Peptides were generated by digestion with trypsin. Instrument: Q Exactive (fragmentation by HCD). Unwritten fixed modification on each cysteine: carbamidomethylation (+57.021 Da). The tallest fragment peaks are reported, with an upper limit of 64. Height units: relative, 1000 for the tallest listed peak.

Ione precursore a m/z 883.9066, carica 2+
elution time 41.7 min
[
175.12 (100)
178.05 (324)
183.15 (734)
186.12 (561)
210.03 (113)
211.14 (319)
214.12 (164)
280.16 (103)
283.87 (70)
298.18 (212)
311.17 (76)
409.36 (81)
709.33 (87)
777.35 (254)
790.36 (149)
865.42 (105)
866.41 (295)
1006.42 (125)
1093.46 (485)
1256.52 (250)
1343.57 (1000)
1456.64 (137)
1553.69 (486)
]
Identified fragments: y(1) = 175.12, y(6) = 790.36, y(8) = 1006.42, y(9) = 1093.46, y(10) = 1256.52, y(11) = 1343.57, y(12) = 1456.64, y(13) = 1553.69, y(13)(2+) = 777.35, b(2) = 214.12, b(3) = 311.17, a(2) = 186.12, internal PI-CO = 183.15, internal PI = 211.14, internal PIS-H2O = 280.16, internal PIS = 298.18
Best match: NVPISYSTDEDEIER, near certain
Modified residues: none; Monoisotopic mass: 1765.8006 Da; Intensity explained: 83%; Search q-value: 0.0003; Order taken from the database: N1-V2, T8-D9, E10-E14